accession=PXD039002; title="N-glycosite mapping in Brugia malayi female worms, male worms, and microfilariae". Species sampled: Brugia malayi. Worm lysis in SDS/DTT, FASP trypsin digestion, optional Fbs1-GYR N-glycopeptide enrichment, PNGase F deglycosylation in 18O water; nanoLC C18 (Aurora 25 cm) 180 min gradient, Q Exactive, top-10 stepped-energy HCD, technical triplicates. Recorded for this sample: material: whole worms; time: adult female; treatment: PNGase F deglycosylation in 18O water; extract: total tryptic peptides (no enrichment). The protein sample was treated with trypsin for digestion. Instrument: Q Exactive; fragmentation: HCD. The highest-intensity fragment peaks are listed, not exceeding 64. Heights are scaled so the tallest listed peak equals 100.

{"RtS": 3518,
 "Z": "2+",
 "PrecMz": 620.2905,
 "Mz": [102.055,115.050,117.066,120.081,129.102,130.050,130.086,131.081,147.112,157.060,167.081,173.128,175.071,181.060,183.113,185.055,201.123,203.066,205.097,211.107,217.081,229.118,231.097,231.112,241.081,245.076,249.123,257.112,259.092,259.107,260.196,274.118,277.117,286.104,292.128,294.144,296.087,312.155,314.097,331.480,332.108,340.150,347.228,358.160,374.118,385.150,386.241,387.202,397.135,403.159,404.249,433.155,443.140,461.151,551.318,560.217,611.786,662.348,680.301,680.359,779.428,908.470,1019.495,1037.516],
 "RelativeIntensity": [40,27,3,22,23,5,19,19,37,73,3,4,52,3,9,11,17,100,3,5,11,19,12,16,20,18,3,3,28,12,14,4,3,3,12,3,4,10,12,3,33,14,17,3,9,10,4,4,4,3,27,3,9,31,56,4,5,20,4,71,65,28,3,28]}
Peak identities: 147.112 (y1 +K); 260.196 (y2 +L); 347.228 (y3 +S); 404.249 (y4 +G); 551.318 (y5 +F); 680.359 (y6 +E); 779.428 (y7 +V); 908.470 (y8 +E); 1037.516 (y9 +E); 203.066 (b2 +SD); 332.108 (b3 +E); 461.151 (b4 +E); 560.217 (b5 +V); 129.102 (y1-18); 130.086 (y1-17); 386.241 (y4-18); 662.348 (y6-18); 1019.495 (y9-18); 185.055 (b2-18); 314.097 (b3-18); 443.140 (b4-18); 175.071 (a2); 433.155 (a4); 173.128 (int. SL-28); 183.113 (int. SL-18); 201.123 (int. SL); 205.097 (int. FG); 211.107 (int. EV-18); 217.081 (int. DE-28); 229.118 (int. EV); 231.097 (int. EE-28); 241.081 (int. EE-18); 245.076 (int. DE); 249.123 (int. EF-28); 259.092 (int. EE); 259.107 (int. EF-18); 274.118 (int. FGS-18); 277.117 (int. EF); 292.128 (int. FGS); 340.150 (int. EEV-18); 358.160 (int. EEV); 374.118 (int. DEE); 102.055 (imm E); 120.081 (imm F)
Ranked matches:
1. SDEEVEFGSLK (99%)
Mods: none
Molecular formula: C53H82N12O22
Calculated mass: 1238.5667 Da
Error: -0.2 ppm
Intensity explained: 82%
Cleavages seen: 9 of 10
Protein match: Phosphate carrier protein, mitochondrial (Bm13762, A0A0H5SBT6)
Position in protein: 69-79
Taxon: Brugia malayi
Order not fixed by the main ion series: S1-D2